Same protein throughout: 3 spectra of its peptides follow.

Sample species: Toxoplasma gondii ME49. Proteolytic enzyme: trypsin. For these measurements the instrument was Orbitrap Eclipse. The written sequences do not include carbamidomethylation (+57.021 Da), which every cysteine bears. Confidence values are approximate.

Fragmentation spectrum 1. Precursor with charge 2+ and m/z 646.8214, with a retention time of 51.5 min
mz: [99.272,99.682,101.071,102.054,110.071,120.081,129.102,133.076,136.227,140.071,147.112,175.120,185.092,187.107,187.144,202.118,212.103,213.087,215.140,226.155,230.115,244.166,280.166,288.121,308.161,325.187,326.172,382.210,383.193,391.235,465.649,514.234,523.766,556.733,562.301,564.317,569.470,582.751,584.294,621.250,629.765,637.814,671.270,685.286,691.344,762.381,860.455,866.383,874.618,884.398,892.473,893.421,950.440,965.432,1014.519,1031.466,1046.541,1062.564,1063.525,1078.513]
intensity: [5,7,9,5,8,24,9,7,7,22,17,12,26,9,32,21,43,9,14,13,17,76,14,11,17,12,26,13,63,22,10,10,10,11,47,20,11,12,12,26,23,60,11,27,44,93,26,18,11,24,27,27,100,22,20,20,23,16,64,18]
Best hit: QTLGMAEGNFPK (prob. 0.99)
Peak labels: y9+ (950.440), y7+ (762.381), y2+ (244.166), y10+ (1063.525), b4-NH3+ (383.193), p-H2O++ (637.814), y5+ (562.301), y6+ (691.344), b2-H2O+ (212.103), int(TL-CO) (187.144), y8+ (893.421), b3-NH3+ (326.172), b9-H2O+ (884.398), imm(F) (120.081), y3+ (391.235), a2+ (202.118), b10-H2O+ (1031.466), y1+ (147.112), b2+ (230.115), int(TL) (215.140), b4-H2O+ (382.210), y2-H2O+ (226.155), b3-H2O+ (325.187), b6-H2O+ (584.294), b5-NH3+ (514.234), b2-NH3+ (213.087), y1-H2O+ (129.102), a1+ (101.071), imm(E) (102.054)

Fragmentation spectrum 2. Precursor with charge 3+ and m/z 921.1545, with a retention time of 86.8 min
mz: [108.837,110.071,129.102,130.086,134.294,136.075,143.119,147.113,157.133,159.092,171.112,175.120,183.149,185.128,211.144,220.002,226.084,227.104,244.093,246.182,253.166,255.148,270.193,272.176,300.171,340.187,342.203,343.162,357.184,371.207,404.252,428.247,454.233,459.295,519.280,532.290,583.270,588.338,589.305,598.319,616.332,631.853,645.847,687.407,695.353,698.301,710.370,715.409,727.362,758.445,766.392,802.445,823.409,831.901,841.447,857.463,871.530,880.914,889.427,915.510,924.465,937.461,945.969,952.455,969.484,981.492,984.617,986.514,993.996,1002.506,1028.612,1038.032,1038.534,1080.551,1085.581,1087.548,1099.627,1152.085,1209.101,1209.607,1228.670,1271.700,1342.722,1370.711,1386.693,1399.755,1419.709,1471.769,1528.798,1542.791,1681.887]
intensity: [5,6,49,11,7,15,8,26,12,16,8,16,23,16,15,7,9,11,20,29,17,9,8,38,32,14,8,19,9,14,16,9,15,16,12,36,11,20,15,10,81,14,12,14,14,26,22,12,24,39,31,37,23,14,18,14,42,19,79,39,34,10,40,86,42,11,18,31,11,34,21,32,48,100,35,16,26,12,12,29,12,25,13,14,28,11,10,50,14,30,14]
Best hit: LRFDYAGEKPLENEDIIAVENVVK (prob. 0.99)
Peak labels: b9+ (1080.551), b8+ (952.455), b15++ (889.427), y13+ (1471.769), y1-H2O+ (129.102), b18++ iso1 (1038.534), y8+ (871.530), b16++ (945.969), y7+ (758.445), b4+ (532.290), b17++ (1002.506), a8+ (924.465), b18++ (1038.032), b6+ (766.392), y2+ (246.182), b21++ iso1 (1209.607), int(PLENED) (698.301), y1+ (147.113), y10+ (1099.627), b7+ (823.409), int(PL-CO) (183.149), b12++ (710.370), int(EN) (244.093), y5+ (588.338), b15-NH3++ (880.914), int(VEN) (343.162), y15++ (841.447), y9+ (984.617), b2-NH3+ (253.166), y4+ (459.295), int(IA) (185.128), b19++ (1087.548), int(PL) (211.144), imm(Y) (136.075), b10++ (589.305), int(PLEN) (454.233), b14++ (831.901), y7-NH3++ (371.207), y15+ (1681.887), int(PLE) (340.187), b5+ (695.353), y6+ (687.407), y12+ (1342.722), b11++ (645.847), b21++ (1209.101), b20++ (1152.085), int(IA-CO) (157.133), y11+ (1228.670), b17-NH3++ (993.996), y1-NH3+ (130.086), int(PLENE) (583.270), b16-NH3++ (937.461), b12+ (1419.709), int(EN-H2O) (226.084), int(AV) (171.112), b2+ (270.193), int(DII) (342.203), int(AV-CO) (143.119)

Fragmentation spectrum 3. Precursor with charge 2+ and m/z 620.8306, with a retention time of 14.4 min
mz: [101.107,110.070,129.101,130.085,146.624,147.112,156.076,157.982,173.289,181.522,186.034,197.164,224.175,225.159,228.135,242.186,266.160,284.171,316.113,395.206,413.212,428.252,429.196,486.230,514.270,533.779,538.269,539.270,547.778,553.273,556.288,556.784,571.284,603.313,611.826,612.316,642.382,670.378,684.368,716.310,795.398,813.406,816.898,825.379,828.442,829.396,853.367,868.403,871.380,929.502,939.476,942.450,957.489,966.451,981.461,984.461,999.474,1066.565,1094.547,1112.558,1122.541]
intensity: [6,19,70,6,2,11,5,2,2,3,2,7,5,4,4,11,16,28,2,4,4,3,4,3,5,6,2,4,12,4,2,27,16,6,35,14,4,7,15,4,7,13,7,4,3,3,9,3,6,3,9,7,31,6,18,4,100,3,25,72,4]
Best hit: KLGEELGTEHK (prob. 0.99)
Peak labels: y9+ (999.474), y10+ (1112.558), y1-H2O+ (129.101), p-H2O++ (611.826), b9+ (957.489), y2+ (284.171), y10++ (556.784), b10+ (1094.547), imm(H) (110.070), y9-H2O+ (981.461), y2-H2O+ (266.160), y5+ (571.284), y6+ (684.368), p-NH3++ (612.316), y7+ (813.406), b10++ (547.778), y1+ (147.112), b2+ (242.186), b9-H2O+ (939.476), y7-H2O+ (795.398), y8+ (942.450), b6+ (670.378), y1-NH3+ (130.085), a1+ (101.107), b2-H2O+ (224.175), y3+ (413.212), b10-NH3++ (539.270), y5-H2O+ (553.273), b2-NH3+ (225.159), a6+ (642.382), y3-H2O+ (395.206), int(LGEE) (429.196), b8+ (828.442), b4+ (428.252), int(GEE) (316.113)

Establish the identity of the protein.
Alanine--tRNA ligase (TGME49_219540, S8EMZ1).

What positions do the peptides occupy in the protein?
QTLGMAEGNFPK (600-611), LRFDYAGEKPLENEDIIAVENVVK (950-973), KLGEELGTEHK (1158-1168).

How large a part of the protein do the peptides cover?
The protein has 1280 residues and they cover 47 of them (4%).